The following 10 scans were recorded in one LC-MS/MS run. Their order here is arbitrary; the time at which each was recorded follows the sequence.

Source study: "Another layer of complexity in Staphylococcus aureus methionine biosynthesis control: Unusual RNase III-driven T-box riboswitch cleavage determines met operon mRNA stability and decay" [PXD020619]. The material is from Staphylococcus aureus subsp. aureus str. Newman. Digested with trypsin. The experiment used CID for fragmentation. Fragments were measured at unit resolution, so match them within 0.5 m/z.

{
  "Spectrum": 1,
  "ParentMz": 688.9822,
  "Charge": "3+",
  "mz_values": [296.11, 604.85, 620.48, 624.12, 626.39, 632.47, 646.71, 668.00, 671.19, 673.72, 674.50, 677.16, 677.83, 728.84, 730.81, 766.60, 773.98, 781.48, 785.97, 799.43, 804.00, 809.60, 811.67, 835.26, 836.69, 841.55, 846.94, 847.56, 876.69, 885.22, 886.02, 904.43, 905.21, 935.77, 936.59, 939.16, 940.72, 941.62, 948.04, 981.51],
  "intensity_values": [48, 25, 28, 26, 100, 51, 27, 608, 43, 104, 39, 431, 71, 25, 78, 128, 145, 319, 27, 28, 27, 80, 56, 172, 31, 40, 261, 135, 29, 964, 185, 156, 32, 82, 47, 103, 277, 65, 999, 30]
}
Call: GISDMTDYFVVTHGNNER[+10.0083] (99%)
Peak assignments: 673.72 (y11^2), 730.81 (y12^2), 781.48 (y13^2), 846.94 (y14^2), 904.43 (y15^2), 948.04 (y16^2), 632.47 (y16^3), 876.69 (b16^2), 940.72 (b17^2), 296.11 (y2-H2O), 939.16 (y16-H2O^2)
Recorded at 105.4 min

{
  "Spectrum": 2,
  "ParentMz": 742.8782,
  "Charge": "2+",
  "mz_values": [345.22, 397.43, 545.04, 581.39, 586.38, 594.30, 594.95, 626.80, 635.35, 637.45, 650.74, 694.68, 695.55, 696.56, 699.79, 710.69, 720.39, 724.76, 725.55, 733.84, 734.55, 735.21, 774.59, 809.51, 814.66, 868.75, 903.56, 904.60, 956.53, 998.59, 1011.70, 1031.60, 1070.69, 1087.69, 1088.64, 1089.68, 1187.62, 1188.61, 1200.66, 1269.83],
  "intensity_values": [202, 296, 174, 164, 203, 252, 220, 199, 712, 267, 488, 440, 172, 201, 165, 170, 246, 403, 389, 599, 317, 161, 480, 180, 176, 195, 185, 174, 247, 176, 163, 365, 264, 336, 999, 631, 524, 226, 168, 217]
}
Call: PSIVGQEHYEVAR (99%)
Peak assignments: 345.22 (y3), 637.45 (y5), 774.59 (y6), 903.56 (y7), 1031.60 (y8), 1088.64 (y9), 545.04 (y9^2), 1187.62 (y10), 594.30 (y10^2), 694.68 (y12^2), 397.43 (b4), 1011.70 (b9), 1070.69 (y9-H2O), 733.84 (precursor-H2O^2), 1089.68 (y9 iso1), 1188.61 (y10 iso1)
Recorded at 69.5 min

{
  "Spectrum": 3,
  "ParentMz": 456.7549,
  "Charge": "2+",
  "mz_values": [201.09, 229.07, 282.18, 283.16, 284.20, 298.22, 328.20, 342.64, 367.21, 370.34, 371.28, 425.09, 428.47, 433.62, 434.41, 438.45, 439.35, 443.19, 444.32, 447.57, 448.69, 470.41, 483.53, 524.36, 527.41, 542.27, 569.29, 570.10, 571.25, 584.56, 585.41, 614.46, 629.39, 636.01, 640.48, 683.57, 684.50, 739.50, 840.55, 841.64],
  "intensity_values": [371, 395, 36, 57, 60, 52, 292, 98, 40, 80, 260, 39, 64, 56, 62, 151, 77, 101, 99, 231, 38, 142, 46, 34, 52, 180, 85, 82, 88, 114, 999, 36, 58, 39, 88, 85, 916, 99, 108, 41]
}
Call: DLVDVSVR[+10.0083] (99%)
Peak assignments: 284.20 (y2), 371.28 (y3), 470.41 (y4), 585.41 (y5), 684.50 (y6), 342.64 (y6^2), 229.07 (b2), 328.20 (b3), 443.19 (b4), 542.27 (b5), 629.39 (b6), 425.09 (b4-H2O), 524.36 (b5-H2O), 201.09 (a2), 447.57 (precursor-H2O^2)
Recorded at 74.2 min

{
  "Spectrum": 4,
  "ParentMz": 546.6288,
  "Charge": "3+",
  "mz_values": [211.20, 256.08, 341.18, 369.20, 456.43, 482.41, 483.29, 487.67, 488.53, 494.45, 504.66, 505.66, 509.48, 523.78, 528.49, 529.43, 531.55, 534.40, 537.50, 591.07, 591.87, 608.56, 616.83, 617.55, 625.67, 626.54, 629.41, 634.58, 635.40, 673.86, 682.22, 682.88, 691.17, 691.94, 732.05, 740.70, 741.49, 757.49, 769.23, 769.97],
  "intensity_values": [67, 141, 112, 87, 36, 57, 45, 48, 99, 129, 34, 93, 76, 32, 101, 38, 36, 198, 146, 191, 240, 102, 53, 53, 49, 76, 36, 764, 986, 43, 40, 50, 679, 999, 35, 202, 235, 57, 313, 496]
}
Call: VGVLSTAYNNK[+8.0142]PNSR[+10.0083] (99%)
Peak assignments: 505.66 (y8^2), 591.87 (y10^2), 635.40 (y11^2), 691.94 (y12^2), 741.49 (y13^2), 769.97 (y14^2), 256.08 (b3), 369.20 (b4), 456.43 (b5), 341.18 (a4)
Recorded at 43.4 min

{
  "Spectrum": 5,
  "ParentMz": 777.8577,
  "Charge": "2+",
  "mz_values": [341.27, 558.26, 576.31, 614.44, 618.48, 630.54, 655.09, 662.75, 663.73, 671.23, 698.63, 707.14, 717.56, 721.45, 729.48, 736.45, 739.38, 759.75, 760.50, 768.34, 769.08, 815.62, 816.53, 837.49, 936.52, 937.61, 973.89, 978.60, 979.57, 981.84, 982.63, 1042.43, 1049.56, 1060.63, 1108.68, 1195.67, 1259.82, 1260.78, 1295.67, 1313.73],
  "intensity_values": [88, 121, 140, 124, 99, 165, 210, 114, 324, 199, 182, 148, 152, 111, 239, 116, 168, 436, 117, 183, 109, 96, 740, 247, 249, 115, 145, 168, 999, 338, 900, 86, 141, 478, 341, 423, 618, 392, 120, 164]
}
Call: LDMSEYSDTTAVSK[+8.0142] (99%)
Peak assignments: 341.27 (y3), 614.44 (y6), 729.48 (y7), 816.53 (y8), 979.57 (y9), 1108.68 (y10), 1195.67 (y11), 663.73 (y12^2), 576.31 (b5), 739.38 (b6), 1042.43 (b9), 1313.73 (b12), 655.09 (y12-H2O^2), 558.26 (b5-H2O), 1295.67 (b12-H2O), 721.45 (b6-H2O or y13^2), 769.08 (precursor-H2O^2)
Recorded at 73.9 min

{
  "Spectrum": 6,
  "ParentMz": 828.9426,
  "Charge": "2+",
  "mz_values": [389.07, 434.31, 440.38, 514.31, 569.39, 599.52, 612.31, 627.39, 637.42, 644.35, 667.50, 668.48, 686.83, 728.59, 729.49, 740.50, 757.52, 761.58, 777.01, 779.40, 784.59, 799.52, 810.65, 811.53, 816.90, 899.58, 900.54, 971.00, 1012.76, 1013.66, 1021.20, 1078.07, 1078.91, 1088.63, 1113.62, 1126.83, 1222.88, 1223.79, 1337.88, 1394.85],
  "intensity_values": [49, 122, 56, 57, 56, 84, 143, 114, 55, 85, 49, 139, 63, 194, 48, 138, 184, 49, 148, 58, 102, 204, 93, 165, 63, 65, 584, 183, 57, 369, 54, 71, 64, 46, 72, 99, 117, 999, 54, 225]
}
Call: VYGNPILTMVEGEVK[+8.0142] (99%)
Peak assignments: 440.38 (y4), 569.39 (y5), 668.48 (y6), 799.52 (y7), 900.54 (y8), 1013.66 (y9), 1126.83 (y10), 1223.79 (y11), 612.31 (y11^2), 1337.88 (y12), 1394.85 (y13), 779.40 (y14^2), 434.31 (b4), 644.35 (b6), 757.52 (b7), 1088.63 (b10), 514.31 (b5-NH3), 627.39 (b6-NH3), 740.50 (b7-NH3)
Recorded at 128.7 min

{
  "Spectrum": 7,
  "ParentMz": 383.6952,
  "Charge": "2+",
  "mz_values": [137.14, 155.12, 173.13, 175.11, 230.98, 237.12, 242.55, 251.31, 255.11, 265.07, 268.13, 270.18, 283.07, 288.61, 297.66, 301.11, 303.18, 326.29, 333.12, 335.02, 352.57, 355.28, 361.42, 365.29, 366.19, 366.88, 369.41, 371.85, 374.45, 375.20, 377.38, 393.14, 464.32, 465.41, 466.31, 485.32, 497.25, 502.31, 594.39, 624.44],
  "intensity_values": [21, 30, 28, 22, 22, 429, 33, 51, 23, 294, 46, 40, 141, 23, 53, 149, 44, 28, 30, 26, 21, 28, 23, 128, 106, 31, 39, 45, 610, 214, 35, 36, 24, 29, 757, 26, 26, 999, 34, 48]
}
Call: DGQPVDK[+8.0142] (99%)
Peak assignments: 270.18 (y2), 466.31 (y4), 594.39 (y5), 173.13 (b2), 301.11 (b3), 497.25 (b5), 137.14 (y1-H2O), 283.07 (b3-H2O), 374.45 (precursor-H2O^2)
Recorded at 15.1 min

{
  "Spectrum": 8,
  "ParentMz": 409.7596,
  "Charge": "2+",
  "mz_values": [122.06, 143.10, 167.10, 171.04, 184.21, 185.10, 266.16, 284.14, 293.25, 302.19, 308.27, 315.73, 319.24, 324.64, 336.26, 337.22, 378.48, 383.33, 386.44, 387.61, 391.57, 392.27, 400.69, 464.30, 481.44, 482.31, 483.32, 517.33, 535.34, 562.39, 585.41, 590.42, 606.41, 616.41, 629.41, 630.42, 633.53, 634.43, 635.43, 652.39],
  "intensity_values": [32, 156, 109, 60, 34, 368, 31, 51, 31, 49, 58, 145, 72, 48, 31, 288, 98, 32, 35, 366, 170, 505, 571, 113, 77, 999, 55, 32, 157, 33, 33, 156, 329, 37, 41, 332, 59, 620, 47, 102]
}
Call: GIR[+10.0083]PTVR[+10.0083] (98%)
Peak assignments: 185.10 (y1), 284.14 (y2), 482.31 (y4), 171.04 (b2), 337.22 (b3), 535.34 (b5), 634.43 (b6), 167.10 (y1-H2O), 266.16 (y2-H2O), 464.30 (y4-H2O), 315.73 (y5-H2O^2), 319.24 (b3-H2O), 517.33 (b5-H2O), 616.41 (b6-H2O), 143.10 (a2), 400.69 (precursor-H2O^2), 483.32 (y4 iso1), 635.43 (b6 iso1)
Recorded at 19.4 min

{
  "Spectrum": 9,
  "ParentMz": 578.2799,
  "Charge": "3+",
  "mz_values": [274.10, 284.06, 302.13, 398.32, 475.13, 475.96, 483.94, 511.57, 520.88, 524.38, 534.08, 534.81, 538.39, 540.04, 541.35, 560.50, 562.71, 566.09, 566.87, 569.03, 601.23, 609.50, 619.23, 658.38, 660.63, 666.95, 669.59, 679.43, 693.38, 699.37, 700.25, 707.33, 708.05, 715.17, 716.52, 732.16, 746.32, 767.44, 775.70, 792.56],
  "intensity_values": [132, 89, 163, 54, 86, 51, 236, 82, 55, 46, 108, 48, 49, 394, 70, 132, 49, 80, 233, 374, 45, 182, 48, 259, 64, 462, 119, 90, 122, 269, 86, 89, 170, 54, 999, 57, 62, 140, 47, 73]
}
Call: DWVDK[+8.0142]DGNHFDQLK[+8.0142] (99%)
Peak assignments: 511.57 (y4), 658.38 (y5), 398.32 (y6^2), 483.94 (y8^2), 541.35 (y9^2), 609.50 (y10^2), 666.95 (y11^2), 716.52 (y12^2), 540.04 (y13^3), 302.13 (b2), 767.44 (b6), 538.39 (b9^2), 669.59 (b11^2), 284.06 (b2-H2O), 274.10 (a2)
Recorded at 69.8 min

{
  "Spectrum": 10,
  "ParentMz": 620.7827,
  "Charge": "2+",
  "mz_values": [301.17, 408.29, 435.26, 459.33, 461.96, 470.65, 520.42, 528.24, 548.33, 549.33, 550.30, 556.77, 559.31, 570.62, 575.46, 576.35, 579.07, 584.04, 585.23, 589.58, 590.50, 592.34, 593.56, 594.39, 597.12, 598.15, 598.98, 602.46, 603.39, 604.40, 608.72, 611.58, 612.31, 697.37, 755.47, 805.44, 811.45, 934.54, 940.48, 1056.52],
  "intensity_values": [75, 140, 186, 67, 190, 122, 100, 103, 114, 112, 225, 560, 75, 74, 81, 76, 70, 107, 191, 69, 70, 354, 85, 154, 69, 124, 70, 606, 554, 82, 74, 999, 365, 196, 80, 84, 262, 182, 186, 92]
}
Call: GAGDENFDHLR[+10.0083] (99%)
Peak assignments: 435.26 (y3), 550.30 (y4), 697.37 (y5), 811.45 (y6), 940.48 (y7), 470.65 (y7^2), 528.24 (y8^2), 556.77 (y9^2), 592.34 (y10^2), 301.17 (b4), 1056.52 (b10), 611.58 (precursor-H2O^2)
Recorded at 47.6 min